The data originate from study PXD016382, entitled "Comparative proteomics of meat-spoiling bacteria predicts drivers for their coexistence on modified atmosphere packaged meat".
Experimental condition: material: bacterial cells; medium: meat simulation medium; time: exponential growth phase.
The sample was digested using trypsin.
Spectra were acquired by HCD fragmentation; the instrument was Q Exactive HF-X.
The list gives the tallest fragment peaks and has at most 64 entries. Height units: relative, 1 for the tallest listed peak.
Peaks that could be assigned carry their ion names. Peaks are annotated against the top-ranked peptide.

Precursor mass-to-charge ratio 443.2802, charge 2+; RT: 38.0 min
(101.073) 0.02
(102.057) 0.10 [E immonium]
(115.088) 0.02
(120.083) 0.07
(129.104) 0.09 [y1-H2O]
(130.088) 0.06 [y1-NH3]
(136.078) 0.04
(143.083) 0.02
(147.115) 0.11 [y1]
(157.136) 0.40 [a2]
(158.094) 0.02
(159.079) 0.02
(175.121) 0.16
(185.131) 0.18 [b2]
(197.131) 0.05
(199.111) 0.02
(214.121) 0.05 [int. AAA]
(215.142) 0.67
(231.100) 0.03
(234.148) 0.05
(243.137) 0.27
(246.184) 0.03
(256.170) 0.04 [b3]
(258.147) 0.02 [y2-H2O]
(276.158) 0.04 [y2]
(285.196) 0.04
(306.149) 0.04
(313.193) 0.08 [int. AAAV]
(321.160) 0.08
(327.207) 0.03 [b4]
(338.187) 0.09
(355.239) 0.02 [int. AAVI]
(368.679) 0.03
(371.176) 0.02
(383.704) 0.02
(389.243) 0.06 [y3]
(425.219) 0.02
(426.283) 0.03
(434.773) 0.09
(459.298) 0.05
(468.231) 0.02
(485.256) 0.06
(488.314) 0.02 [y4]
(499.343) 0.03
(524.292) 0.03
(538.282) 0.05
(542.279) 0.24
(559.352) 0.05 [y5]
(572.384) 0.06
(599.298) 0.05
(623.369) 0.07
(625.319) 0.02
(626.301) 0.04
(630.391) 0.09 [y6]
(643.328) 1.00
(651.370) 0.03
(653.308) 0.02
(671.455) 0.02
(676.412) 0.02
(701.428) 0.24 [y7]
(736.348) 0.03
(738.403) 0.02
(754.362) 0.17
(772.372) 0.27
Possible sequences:
- ALAAAVIEK, probability 99%
PTMs: none
Chemical formula: C40H72N10O12
Bonds covered: 7 of 8
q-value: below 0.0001
Order not fixed by the main ion series: A1-L2